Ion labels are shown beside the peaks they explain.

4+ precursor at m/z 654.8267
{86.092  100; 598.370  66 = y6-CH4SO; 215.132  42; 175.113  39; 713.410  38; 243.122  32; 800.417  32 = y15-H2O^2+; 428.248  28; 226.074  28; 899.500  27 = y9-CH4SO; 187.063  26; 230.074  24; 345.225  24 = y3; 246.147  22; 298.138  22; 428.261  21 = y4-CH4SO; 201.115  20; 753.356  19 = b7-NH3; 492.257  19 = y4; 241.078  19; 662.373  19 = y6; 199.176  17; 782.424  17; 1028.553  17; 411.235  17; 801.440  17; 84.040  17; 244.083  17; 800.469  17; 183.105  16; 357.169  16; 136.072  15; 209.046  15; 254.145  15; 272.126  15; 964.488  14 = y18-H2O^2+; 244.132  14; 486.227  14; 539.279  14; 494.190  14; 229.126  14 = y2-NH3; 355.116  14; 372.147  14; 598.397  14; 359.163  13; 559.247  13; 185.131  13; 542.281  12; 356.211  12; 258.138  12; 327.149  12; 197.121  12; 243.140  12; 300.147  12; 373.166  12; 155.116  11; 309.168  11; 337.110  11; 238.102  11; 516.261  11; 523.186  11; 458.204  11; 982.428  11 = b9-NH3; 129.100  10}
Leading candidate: IENQEGVDNIDAILEVSDGLM(ox)VAR
Confidence: 0.60

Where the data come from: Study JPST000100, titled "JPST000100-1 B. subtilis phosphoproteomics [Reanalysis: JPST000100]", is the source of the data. Derived from Bacillus subtilis. Conditions of this sample: extract: phosphopeptide enrichment. The digesting enzyme was trypsin. Tandem mass spectra were obtained on TripleTOF 5600.